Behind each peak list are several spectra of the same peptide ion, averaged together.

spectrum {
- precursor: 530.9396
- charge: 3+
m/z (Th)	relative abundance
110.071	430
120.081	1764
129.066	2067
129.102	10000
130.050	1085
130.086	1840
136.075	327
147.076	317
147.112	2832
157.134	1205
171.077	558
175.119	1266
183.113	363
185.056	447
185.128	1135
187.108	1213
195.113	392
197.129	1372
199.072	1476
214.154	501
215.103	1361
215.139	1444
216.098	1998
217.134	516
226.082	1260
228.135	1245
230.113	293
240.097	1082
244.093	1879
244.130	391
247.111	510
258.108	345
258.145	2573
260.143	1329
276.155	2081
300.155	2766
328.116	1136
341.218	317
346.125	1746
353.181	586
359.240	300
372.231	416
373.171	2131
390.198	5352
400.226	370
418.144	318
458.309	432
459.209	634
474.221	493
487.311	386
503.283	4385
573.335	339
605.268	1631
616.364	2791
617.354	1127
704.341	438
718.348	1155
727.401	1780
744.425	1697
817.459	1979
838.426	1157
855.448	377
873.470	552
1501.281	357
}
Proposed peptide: MKN[Deamidated]TELEQLINEK (99%)
Mods: deamidation on N3
Calculated mass: 1589.7971 Da
Matched intensity: 54%
Bonds covered: 9 of 12
Protein: GTP cyclohydrolase 1 type 2 homolog (ybgI, P0AFP6)
Residues: 1-13
Residues whose order the peaks leave open: M1-K2, N3-E5
Ion assignments: {"147.11": "y(1) +K", "276.16": "y(2) +E", "390.20": "y(3) +N", "503.28": "y(4) +I", "616.36": "y(5) +L", "744.43": "y(6) +Q", "873.47": "y(7) +E", "260.14": "b(2) +MK", "605.27": "b(5) +N[Deamidated]TE", "718.35": "b(6) +L", "129.10": "y(1)-H2O", "130.09": "y(1)-NH3", "258.15": "y(2)-H2O", "373.17": "y(3)-NH3", "727.40": "y(6)-NH3", "855.45": "y(7)-H2O", "328.12": "int N[Deamidated]TE-H2O", "341.22": "int LIN", "346.13": "int N[Deamidated]TE", "459.21": "int N[Deamidated]TEL", "474.22": "int KN[Deamidated]TE"}

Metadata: The specimen is from Escherichia coli. For these spectra the fragmentation method was HCD.